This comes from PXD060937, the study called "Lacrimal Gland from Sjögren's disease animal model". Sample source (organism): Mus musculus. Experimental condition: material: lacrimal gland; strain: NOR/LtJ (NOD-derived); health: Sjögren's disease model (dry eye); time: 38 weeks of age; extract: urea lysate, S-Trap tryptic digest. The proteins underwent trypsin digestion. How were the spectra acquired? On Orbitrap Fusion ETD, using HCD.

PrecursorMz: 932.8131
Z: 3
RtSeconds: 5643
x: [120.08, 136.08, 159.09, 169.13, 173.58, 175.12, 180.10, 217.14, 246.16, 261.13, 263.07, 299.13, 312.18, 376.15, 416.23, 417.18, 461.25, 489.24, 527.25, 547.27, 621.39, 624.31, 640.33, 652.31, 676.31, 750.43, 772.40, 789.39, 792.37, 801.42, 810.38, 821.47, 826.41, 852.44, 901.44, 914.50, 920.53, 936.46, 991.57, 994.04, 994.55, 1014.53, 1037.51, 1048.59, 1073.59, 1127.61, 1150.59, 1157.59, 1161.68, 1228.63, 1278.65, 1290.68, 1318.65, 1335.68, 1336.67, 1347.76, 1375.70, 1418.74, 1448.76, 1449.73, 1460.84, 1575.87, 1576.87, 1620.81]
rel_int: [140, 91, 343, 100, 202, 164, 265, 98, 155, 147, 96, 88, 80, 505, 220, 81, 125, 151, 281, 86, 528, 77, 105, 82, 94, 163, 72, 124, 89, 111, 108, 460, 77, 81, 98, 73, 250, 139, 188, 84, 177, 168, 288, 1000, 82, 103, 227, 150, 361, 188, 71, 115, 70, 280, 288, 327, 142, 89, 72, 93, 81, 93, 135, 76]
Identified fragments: y1 +R at 175.12 | y2 +H at 312.18 | y5 +PLV at 621.39 | y6 +E at 750.43 | y7 +A at 821.47 | y8 +V at 920.53 | y9 +A at 991.57 | y10 +G at 1048.59 | y11 +L at 1161.68 | y12 +W at 1347.76 | y13 +I at 1460.84 | y14 +D at 1575.87 | y18++ at 994.04 | b2 +LM(+15.99) at 261.13 | b3 +D at 376.15 | b4 +L at 489.24 | b5 +Y at 652.31 | b7 +GT at 810.38 | b11-CH4SO at 1157.59 | a4 at 461.25 | a5 at 624.31 | internal M(+15.99)D at 263.07 | internal PSN at 299.13 | internal PSNID at 527.25 | internal PSNIDI at 640.33 | immonium Y at 136.08 | immonium W at 159.09 | y18++ 13C at 994.55 | y14 13C at 1576.87
Interpretation: LM(+15.99)DLYGTPSNIDIWLGAVAEPLVHR [99%]
Modified residues: oxidation on M2
Chemical formula: C127H198N32O37S
Calculated monoisotopic mass: 2795.4316 Da
Mass error: -5.1 ppm
Explained intensity: 58%
Backbone bonds with an ion: 17 of 24
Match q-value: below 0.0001
Organism: Mus musculus
Observed mass: 2795.417 Da
Stretches of unproven order: L1-M2, G6-T7, P8-I11, P21-V23